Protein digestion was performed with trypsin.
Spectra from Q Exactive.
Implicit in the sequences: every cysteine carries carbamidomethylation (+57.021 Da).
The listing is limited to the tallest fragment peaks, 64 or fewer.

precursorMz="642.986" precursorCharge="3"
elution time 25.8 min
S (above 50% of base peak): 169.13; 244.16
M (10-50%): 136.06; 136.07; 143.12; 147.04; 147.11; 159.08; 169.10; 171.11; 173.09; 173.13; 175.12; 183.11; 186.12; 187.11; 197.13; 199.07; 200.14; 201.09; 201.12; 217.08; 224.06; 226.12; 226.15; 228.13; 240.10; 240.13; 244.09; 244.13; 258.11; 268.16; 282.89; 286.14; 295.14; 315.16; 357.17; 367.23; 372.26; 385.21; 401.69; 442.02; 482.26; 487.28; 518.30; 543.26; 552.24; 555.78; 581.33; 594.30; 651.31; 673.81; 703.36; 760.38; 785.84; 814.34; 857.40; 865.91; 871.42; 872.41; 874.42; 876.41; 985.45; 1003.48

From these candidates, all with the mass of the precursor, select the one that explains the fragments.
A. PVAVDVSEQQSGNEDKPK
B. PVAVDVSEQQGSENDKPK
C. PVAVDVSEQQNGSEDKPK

PVAVDVSEQQNGSEDKPK, option C. Tally of matched b and y ions: 12 for A, 12 for B and 14 for C.

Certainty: 99%
Explained peaks:
- internal VA-CO, 143.12
- y1+, 147.11
- internal VS-H2O, 169.10
- a2+, 169.13
- internal VA, 171.11
- internal VS, 187.11
- b2+, 197.13
- internal SE-H2O, 199.07
- internal SE, 217.08
- y2-H2O+, 226.15
- internal EQ-H2O, 240.10
- internal DK, 244.13
- y2+, 244.16
- internal EQ, 258.11
- b3+, 268.16
- internal AVD, 286.14
- b4+, 367.23
- y3+, 372.26
- internal VAVD, 385.21
- b5+, 482.26
- y4+, 487.28
- b6+, 581.33
- y12++, 673.81
- y6+, 703.36
- y7+, 760.38
- y8-NH3+, 857.40
- y16++, 865.91
- y8+, 874.42
- y9-NH3+, 985.45